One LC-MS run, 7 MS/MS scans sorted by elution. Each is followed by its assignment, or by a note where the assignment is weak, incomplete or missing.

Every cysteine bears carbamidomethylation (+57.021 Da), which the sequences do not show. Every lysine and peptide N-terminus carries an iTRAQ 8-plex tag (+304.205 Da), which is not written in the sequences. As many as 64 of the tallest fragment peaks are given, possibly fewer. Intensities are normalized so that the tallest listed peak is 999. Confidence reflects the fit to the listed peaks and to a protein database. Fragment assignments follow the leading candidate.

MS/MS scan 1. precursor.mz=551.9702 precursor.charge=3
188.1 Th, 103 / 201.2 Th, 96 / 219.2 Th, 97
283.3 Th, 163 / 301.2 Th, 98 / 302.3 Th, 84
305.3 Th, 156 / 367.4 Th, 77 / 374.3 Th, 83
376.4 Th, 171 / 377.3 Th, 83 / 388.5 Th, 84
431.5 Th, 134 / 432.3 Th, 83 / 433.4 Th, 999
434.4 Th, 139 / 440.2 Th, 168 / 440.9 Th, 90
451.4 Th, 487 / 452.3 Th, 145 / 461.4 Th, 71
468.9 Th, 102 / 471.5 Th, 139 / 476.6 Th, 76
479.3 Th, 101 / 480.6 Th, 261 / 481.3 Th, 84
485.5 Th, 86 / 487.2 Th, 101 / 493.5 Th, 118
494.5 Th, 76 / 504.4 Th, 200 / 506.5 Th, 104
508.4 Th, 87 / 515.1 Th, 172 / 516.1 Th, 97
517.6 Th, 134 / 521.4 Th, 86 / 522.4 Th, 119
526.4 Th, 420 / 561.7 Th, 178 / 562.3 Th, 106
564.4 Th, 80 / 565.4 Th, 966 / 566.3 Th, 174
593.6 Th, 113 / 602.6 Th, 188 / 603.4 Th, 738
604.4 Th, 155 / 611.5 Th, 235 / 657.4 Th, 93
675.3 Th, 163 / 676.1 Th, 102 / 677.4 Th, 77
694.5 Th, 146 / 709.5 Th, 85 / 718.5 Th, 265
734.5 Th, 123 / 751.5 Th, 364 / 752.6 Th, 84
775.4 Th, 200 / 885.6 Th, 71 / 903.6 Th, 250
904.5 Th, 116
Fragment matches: 433.4 (b1), 565.4 (y2), 603.4 (b3), 451.4 (y1), 526.4 (y7^2), 751.5 (y4), 718.5 (b4), 903.6 (b6), 611.5 (y9^2), 504.4 (a2), 775.4 (b5), 602.6 (b9^2 or y9-H2O^2), 566.3 (y2 M+1), 283.3 (y2^2), 604.4 (b3 M+1), 694.5 (y3), 734.5 (y4-NH3), 904.5 (b6 M+1), 468.9 (y6^2), 752.6 (y4 M+1), 388.5 (b5^2), 677.4 (y3-NH3), 885.6 (b6-H2O)
Rank 1: QVAN[+0.9840]GQGENK
Estimated confidence: probable, 95%
Modified residues: deamidation on N4 | Elemental formula: C55[13C]14H116N20[15N]2O24 | Bond coverage: 8 of 9 | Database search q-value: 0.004

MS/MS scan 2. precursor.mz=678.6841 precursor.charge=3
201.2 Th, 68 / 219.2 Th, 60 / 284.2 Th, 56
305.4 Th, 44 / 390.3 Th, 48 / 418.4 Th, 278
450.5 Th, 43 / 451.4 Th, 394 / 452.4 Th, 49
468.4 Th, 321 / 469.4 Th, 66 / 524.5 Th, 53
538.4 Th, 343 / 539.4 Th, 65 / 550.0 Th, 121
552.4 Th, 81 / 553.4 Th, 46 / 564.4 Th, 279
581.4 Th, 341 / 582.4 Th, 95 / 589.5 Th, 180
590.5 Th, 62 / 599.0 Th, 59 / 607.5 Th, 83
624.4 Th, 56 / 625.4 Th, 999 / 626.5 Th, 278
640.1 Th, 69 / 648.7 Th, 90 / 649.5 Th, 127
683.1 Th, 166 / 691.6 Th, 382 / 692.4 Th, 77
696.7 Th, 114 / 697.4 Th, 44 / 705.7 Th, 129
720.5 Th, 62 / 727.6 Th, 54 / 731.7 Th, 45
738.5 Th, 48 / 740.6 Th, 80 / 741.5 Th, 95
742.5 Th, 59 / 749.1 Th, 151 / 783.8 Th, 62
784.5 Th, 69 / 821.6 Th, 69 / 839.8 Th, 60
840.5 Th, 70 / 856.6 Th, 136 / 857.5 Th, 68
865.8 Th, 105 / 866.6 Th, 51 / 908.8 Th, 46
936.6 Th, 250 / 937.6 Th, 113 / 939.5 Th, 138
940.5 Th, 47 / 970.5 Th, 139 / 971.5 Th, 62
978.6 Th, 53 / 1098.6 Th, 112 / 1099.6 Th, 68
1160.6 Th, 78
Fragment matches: 625.4 (y3), 451.4 (y1), 538.4 (y2), 581.4 (b2), 468.4 (b1), 564.4 (b2-NH3), 626.5 (y3 M+1), 936.6 (y6), 589.5 (b7-H2O^2), 749.1 (b10^2), 970.5 (b5), 856.6 (b4), 705.7 (b9^2), 550.0 (b6^2), 937.6 (y6 M+1), 1098.6 (b6), 741.5 (b3), 582.4 (b2 M+1), 648.7 (b8^2), 607.5 (y3-H2O), 821.6 (y5-H2O), 1099.6 (b6 M+1), 857.5 (b4 M+1), 469.4 (b1 M+1), 539.4 (y2 M+1), 971.5 (b5 M+1), 720.5 (y4-H2O), 742.5 (b3 M+1), 727.6 (y10^2), 452.4 (y1 M+1), 738.5 (y4)
Rank 1: YICDNQD[-18.0106]TISSK
Estimated confidence: possible, 45%
Lower-ranked matches: YICDNQDT[-18.0106]ISSK (possible, 40%)

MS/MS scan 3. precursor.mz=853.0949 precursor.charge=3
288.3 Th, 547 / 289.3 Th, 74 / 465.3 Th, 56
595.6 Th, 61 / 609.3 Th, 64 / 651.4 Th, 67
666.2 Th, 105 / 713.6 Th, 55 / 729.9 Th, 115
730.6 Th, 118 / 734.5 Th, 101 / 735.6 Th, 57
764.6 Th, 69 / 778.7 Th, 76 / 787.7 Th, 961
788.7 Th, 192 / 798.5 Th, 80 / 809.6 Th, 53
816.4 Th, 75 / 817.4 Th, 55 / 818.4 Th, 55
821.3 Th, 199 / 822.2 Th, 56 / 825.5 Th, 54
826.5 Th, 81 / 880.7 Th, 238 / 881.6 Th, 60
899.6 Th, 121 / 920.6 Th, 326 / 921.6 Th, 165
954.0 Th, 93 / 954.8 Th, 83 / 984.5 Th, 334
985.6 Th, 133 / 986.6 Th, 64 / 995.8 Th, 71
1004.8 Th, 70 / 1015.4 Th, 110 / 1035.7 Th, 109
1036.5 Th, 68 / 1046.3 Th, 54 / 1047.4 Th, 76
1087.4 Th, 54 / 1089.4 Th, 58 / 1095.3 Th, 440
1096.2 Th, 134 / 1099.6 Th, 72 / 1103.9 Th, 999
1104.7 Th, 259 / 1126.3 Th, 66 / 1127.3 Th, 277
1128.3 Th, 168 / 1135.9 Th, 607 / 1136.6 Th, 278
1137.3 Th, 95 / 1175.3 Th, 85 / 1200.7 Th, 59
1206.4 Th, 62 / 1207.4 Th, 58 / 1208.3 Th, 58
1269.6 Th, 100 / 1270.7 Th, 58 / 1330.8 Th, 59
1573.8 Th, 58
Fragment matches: 787.7 (b11^2), 1135.9 (b17^2), 288.3 (y2), 984.5 (y8), 920.6 (b5), 880.7 (b13^2), 921.6 (b5 M+1), 985.6 (y8 M+1), 729.9 (b10^2), 1035.7 (b6), 666.2 (b9^2), 954.0 (y16^2 or b14^2), 798.5 (y6), 1047.4 (y18^2), 1099.6 (y9), 1004.8 (b15^2), 764.6 (b4), 1036.5 (b6 M+1), 1200.7 (b8-NH3), 1330.8 (b9), 1573.8 (b11), 465.3 (b1)
Rank 1: CSVIRDS[-18.0106]LLQDGEFTM[+15.9949]DLR
Estimated confidence: possible, 55%
Lower-ranked matches: CSVIRD[-18.0106]SLLQDGEFTM[+15.9949]DLR (unlikely, 25%); CS[-18.0106]VIRDSLLQDGEFTM[+15.9949]DLR (unlikely, 5%)

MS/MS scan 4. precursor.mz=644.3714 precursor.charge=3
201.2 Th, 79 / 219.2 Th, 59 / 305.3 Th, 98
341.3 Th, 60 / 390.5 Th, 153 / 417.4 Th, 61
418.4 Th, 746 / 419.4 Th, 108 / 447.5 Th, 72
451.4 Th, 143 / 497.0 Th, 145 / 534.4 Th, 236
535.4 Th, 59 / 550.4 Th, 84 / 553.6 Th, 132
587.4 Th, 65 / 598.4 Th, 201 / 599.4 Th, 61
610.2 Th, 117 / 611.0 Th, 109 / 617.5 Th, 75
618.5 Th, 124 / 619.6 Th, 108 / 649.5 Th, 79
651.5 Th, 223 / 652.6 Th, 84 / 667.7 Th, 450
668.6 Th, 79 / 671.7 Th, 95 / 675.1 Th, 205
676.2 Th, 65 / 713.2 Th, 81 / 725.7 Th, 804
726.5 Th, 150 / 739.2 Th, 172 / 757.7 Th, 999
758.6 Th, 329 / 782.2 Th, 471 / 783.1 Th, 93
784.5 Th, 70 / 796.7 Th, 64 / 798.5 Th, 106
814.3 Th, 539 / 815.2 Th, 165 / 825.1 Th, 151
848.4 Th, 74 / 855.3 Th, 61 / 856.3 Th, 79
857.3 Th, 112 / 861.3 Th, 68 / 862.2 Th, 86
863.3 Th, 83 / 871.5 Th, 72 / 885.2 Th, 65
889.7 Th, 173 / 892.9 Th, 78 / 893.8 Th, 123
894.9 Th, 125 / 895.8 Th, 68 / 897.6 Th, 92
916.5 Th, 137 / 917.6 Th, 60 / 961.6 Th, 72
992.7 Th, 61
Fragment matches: no ion series assigned
Rank 1: no peptide assigned

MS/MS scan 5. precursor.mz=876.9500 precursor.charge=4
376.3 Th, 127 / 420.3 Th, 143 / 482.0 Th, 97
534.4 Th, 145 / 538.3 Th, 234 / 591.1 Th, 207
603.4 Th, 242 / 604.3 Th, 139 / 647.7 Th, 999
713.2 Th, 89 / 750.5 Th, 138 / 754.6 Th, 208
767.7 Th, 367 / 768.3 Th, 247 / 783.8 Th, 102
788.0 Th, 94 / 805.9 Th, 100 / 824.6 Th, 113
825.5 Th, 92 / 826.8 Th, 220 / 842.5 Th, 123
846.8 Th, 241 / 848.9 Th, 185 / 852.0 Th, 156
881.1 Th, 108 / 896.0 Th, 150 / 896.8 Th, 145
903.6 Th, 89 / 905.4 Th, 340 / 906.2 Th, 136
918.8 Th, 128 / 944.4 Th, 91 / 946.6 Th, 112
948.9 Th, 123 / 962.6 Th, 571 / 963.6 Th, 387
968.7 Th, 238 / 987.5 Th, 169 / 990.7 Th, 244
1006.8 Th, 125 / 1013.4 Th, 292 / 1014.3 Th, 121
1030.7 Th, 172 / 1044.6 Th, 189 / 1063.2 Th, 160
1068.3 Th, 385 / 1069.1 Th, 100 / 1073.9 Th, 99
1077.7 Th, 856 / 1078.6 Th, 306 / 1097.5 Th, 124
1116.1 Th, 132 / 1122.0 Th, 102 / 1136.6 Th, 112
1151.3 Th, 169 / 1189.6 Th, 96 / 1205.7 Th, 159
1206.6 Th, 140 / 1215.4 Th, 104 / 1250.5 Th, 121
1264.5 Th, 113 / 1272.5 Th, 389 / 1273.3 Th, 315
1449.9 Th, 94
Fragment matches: 647.7 (b7^2), 1077.7 (y11), 962.6 (y10), 1272.5 (b17^2), 963.6 (y10 M+1), 1068.3 (b14-H2O^2), 905.4 (b11^2), 1078.6 (y11 M+1), 1013.4 (b13^2), 603.4 (y7), 591.1 (b6^2), 848.9 (y16^2), 1205.7 (y12), 534.4 (b5^2), 1206.6 (y12 M+1), 750.5 (y8), 376.3 (y4), 948.9 (b12^2 or y18^2), 482.0 (y10^2), 944.4 (y10-H2O)
Rank 1: KASGDLLPW[+31.9898]TVSEQFQDPDFGGLSGGR
Estimated confidence: likely, 80%
Lower-ranked matches: something unlisted (unlikely, 20%)

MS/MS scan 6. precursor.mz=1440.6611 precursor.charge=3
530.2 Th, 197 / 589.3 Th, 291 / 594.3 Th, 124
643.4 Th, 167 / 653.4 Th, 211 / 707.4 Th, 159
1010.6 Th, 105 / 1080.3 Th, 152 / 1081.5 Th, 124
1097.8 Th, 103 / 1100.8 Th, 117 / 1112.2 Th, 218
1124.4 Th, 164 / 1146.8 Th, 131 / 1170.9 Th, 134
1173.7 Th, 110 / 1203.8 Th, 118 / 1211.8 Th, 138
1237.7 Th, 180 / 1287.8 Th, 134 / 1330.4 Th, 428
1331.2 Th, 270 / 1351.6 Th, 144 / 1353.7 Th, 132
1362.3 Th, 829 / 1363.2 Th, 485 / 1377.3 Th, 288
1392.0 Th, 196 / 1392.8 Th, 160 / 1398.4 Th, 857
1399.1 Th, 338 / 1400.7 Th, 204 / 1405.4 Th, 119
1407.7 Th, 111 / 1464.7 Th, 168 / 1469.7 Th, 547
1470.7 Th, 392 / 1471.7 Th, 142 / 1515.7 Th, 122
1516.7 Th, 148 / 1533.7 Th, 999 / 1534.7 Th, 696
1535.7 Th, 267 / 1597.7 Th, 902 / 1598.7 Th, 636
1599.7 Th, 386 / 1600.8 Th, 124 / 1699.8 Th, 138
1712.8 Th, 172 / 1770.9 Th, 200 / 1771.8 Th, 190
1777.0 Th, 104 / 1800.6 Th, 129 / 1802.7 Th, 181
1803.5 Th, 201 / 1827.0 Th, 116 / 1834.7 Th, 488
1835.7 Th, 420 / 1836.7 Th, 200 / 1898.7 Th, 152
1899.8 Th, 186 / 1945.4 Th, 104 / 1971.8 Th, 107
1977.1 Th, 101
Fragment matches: 1597.7 (y14), 1362.3 (b23^2), 1899.8 (y17 M+1), 1237.7 (b9), 1712.8 (y15), 1464.7 (b11), 1124.4 (b8), 707.4 (b4), 1898.7 (y17), 1351.6 (b10), 1211.8 (b20^2), 594.3 (b3), 1010.6 (b7)
Rank 1: M[+15.9949]AAISESNINLCGSHCGVSIGEDGPSQMALEDLAM[+31.9898]FR
Estimated confidence: unlikely, 20%
Lower-ranked matches: M[+15.9949]AAISESNINLCGSHCGVSIGEDGPSQM[+31.9898]ALEDLAMFR (unlikely, 15%); something unlisted (likely, 65%)

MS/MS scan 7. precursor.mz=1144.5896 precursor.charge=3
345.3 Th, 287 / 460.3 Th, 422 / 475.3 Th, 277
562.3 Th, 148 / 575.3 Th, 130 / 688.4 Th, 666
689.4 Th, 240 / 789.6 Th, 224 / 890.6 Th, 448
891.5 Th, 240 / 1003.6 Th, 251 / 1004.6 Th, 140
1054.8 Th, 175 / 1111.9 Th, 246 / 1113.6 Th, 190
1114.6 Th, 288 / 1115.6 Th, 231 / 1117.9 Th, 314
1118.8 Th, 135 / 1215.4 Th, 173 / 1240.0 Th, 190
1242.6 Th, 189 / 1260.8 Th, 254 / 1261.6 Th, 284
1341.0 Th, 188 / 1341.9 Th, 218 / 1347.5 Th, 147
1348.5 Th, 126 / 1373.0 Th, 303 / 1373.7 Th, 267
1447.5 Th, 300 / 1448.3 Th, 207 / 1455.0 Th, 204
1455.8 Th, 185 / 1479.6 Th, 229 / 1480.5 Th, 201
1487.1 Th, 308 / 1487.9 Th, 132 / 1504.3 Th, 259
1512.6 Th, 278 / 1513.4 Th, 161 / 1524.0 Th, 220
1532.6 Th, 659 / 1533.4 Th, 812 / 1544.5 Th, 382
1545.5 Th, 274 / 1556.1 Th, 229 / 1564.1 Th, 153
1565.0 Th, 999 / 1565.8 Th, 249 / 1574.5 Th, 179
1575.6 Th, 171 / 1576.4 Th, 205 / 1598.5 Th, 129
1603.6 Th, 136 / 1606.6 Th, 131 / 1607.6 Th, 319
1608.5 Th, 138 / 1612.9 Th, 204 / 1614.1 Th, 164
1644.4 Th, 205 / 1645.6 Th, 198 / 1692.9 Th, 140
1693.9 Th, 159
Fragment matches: 688.4 (y6), 890.6 (y8), 460.3 (y4), 1544.5 (b21^2), 1487.1 (b20^2), 1373.0 (b18^2), 1114.6 (y10-NH3), 345.3 (y3), 475.3 (b2), 1260.8 (y11), 1003.6 (y9), 891.5 (y8 M+1), 689.4 (y6 M+1), 1115.6 (y10-NH3 M+1), 1479.6 (y22^2), 789.6 (b5), 1113.6 (y10-H2O), 1242.6 (y11-H2O), 1215.4 (b15^2), 1693.9 (y12 M+1), 562.3 (b3), 1692.9 (y12), 1004.6 (y9 M+1), 575.3 (y5)
Rank 1: GISLNM[+15.9949]EQW[+31.9898]SQLKEQISDIDDAVR
Estimated confidence: unlikely, 35%
Lower-ranked matches: something unlisted (likely, 65%)

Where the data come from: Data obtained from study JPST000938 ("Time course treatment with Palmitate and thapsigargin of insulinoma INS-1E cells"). Sample organism: Rattus rattus. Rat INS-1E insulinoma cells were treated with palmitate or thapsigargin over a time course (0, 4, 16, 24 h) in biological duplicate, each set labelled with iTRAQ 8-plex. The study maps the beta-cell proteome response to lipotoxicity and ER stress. Proteins digested, iTRAQ 8-plex labelled, pooled, fractionated by liquid chromatography (fractions each run separately), analysed by LC-MS/MS on LTQ Orbitrap Velos. Conditions of this sample: material: INS-1E insulinoma cells; strain: INS-1E. Enzyme: trypsin. Acquisition details: instrument LTQ Orbitrap Velos, fragmentation CID. MS2 resolution: low (0.5 m/z tolerance).